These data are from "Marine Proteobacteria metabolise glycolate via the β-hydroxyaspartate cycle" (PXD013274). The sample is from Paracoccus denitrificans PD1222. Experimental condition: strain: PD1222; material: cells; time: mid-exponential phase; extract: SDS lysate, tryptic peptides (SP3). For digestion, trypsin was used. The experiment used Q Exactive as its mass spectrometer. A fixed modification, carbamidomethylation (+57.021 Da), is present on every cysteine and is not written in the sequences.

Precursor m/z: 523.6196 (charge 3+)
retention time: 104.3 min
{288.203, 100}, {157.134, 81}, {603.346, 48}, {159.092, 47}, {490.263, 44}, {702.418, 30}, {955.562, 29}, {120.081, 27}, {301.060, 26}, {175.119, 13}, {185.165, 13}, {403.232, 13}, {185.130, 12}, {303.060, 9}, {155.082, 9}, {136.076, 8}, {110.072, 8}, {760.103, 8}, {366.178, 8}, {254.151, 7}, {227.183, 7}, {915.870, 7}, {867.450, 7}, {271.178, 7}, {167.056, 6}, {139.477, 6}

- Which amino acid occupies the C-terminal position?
  Arginine, written R.

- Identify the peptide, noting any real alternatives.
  {"AIGADWPGVVISDIR": "confident"}

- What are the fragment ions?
  y2 (288.203), a2 (157.134), y5 (603.346), immonium W (159.092), y4 (490.263), y6 (702.418), y9 (955.562), y1 (175.119), y3 (403.232), b2 (185.130), internal-PG (155.082), internal-PGV (254.151), b9 (867.450), y2-NH3 (271.178)